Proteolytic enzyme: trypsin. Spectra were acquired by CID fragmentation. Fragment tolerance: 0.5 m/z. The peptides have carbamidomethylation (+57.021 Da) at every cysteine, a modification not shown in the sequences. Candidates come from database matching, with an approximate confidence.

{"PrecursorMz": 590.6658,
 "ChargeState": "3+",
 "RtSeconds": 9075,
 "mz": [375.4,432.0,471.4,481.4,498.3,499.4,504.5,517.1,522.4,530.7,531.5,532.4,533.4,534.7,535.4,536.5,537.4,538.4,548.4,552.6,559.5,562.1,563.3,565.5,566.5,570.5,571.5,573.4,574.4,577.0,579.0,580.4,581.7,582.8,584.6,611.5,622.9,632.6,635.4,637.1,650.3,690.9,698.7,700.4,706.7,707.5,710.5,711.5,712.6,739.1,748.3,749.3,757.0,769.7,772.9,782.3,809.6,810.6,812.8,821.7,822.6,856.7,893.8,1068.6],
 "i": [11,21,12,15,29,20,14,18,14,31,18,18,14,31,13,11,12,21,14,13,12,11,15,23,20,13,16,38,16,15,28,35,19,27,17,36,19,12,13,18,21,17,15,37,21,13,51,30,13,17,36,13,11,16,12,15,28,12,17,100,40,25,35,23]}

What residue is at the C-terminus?
Lysine, written K.

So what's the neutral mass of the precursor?
Neutral mass: 1768.976 Da; formula: (m/z − 1.00728) × 3.

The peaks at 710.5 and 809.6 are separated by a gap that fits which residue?
The observed gap, 99.1, agrees with the residue mass of valine (V), 99.1.

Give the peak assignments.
{"498.3": "y4", "611.5": "y5 +I", "710.5": "y6 +V", "809.6": "y7 +V", "698.7": "y12 2+", "748.3": "y13 2+ +V", "821.7": "y14 2+ +F", "375.4": "b3 +KFV", "504.5": "b4 +E", "632.6": "b5 +K", "432.0": "b7 2+ +DD", "530.7": "b9 2+ +VV", "580.4": "b10 2+ +V", "637.1": "b11 2+ +I", "739.1": "b13 2+ or y13-H2O 2+", "812.8": "b14 2+ or y14-H2O 2+", "711.5": "y6 isotope", "810.6": "y7 isotope"}

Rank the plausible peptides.
1. KFVEKDDVVVIGFFK: 0.99